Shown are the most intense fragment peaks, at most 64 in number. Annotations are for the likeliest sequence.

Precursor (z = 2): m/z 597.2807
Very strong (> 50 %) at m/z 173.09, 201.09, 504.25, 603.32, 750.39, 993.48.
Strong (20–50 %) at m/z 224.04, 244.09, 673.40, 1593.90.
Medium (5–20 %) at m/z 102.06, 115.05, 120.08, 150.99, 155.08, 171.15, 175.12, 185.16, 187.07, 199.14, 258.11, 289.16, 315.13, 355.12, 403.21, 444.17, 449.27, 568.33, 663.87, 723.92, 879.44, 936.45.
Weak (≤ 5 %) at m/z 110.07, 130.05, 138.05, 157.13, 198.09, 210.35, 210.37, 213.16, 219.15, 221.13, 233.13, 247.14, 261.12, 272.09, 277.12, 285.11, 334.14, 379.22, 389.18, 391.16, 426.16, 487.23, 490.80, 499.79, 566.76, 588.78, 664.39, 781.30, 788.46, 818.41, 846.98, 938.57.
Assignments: 175.12: y1, 289.16: y3, 403.21: y4, 504.25: y5, 603.32: y6, 750.39: y7, 879.44: y8, 936.45: y9, 993.48: y10, 201.09: b2, 258.11: b3, 315.13: b4, 444.17: b5, 487.23: y5-17, 426.16: b5-18, 173.09: a2, 115.05: internal-GG, 187.07: internal-EG, 219.15: internal-FV-28, 244.09: internal-EGG, 247.14: internal-FV, 277.12: internal-EF, 334.14: internal-GEF, 391.16: internal-GGEF, 102.06: immonium E, 120.08: immonium F
Candidates, best first:
1. AEGGEFVTNGGR [99%]
Precursor mass error: -0.3 ppm; Share of listed intensity explained: 69%; Backbone bonds with an ion: 9 of 11; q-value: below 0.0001; Protein match: Phosphoribosylamine--glycine ligase (purD, P12039); Organism: Bacillus subtilis; Neutral mass: 1192.547 Da; Residues the ladder does not order: A1-E2

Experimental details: The sample is from Bacillus subtilis subsp. subtilis str. 168. Sample details: strain: 168. Enzyme: trypsin. Source instrument: Q Exactive.